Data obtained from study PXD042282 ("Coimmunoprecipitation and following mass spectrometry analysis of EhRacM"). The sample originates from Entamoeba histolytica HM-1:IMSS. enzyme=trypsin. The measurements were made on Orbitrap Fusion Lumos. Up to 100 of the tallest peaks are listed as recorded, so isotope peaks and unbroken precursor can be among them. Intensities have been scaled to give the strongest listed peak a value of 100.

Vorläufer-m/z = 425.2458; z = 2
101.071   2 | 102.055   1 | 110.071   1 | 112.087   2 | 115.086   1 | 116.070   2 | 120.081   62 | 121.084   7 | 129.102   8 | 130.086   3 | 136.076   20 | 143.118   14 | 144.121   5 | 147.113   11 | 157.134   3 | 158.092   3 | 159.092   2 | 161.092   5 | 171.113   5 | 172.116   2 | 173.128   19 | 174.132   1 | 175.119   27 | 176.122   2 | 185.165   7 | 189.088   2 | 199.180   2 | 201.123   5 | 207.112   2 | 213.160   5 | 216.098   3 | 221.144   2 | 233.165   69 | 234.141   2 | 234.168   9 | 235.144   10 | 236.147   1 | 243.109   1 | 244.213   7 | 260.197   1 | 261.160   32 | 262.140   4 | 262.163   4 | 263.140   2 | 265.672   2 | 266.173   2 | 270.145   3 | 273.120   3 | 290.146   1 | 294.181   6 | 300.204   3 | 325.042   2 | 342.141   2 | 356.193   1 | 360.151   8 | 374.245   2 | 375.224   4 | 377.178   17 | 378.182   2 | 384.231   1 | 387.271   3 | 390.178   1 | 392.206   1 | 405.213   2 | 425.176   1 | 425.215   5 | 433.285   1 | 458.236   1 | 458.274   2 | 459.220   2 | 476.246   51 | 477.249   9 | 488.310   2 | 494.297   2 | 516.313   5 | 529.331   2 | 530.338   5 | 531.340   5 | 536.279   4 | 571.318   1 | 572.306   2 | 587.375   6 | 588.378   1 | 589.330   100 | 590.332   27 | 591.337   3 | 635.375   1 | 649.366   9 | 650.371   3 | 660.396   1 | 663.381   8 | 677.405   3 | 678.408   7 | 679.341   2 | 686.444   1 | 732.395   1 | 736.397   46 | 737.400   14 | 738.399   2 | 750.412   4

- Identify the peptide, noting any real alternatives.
  IFIVSDR, 0.98

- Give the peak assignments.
  Imm-R-NH3 = 112.087, Imm-F = 120.081, Imm-F isotope = 121.084, y1-NH3 = 158.092, y1 = 175.119, y1 isotope = 176.122, IV-CO internal = 185.165, IV internal = 213.160, a2 = 233.165, a2 isotope = 234.168, b2 = 261.160, b2 isotope = 262.163, y2-NH3 = 273.120, y2 = 290.146, y3-NH3 = 360.151, b3 = 374.245, y3 = 377.178, y3 isotope = 378.182, y4-H2O = 458.236, y4-NH3 = 459.220, y4 = 476.246, y4 isotope = 477.249, y5-H2O = 571.318, y5-NH3 = 572.306, y5 = 589.330, y5 isotope = 590.332, y5 2nd isotope = 591.337, y6 = 736.397, y6 isotope = 737.400, y6 2nd isotope = 738.399

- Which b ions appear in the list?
  b2 and b3.